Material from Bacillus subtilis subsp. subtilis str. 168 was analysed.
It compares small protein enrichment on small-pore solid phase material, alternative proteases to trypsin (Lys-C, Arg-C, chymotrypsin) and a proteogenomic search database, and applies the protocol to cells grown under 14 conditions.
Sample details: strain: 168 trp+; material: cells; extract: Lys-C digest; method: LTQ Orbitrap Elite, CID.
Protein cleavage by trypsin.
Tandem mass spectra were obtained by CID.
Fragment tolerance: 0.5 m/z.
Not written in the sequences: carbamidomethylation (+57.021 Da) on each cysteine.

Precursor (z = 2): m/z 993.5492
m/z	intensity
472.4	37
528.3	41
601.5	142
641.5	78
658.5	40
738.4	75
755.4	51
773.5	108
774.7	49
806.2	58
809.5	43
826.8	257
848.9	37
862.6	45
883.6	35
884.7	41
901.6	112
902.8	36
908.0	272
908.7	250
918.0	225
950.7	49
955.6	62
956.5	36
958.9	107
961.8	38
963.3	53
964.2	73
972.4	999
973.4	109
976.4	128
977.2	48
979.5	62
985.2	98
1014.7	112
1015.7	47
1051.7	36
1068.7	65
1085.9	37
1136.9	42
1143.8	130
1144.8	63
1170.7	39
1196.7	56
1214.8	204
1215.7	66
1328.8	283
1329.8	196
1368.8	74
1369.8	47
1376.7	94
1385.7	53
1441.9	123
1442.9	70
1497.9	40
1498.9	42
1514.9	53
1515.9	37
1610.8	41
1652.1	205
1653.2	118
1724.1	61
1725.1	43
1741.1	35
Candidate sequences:
- [+43.0058]-KYPLLNAEIQGDELIVK 90%
Modifications: carbamylation on the N-terminus; Molecular formula: C90H148N22O28; Explained intensity: 72%; Cleavages seen: 12 of 16; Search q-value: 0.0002; Taxon: Bacillus subtilis; Precursor neutral mass: 1985.084 Da
Fragment assignments: 472.4 y4; 601.5 y5; 773.5 y7; 901.6 y8; 1014.7 y9; 1143.8 y10; 1214.8 y11; 1328.8 y12; 1441.9 y13; 1652.1 y15; 826.8 y15^2; 908.0 y16^2; 658.5 b5; 972.4 b8; 1385.7 b12; 1514.9 b13; 1741.1 b15; 883.6 y8-H2O; 528.3 b4-NH3; 641.5 b5-NH3; 955.6 b8-NH3; 1068.7 b9-NH3; 1368.8 b12-NH3; 1497.9 b13-NH3; 1610.8 b14-NH3; 1724.1 b15-NH3; 774.7 y7 M+1; 902.8 y8 M+1; 956.5 b8-NH3 M+1; 973.4 b8 M+1; 1015.7 y9 M+1; 1144.8 y10 M+1; 1215.7 y11 M+1; 1329.8 y12 M+1; 1369.8 b12-NH3 M+1; 1442.9 y13 M+1; 1498.9 b13-NH3 M+1; 1515.9 b13 M+1; 1653.2 y15 M+1; 1725.1 b15-NH3 M+1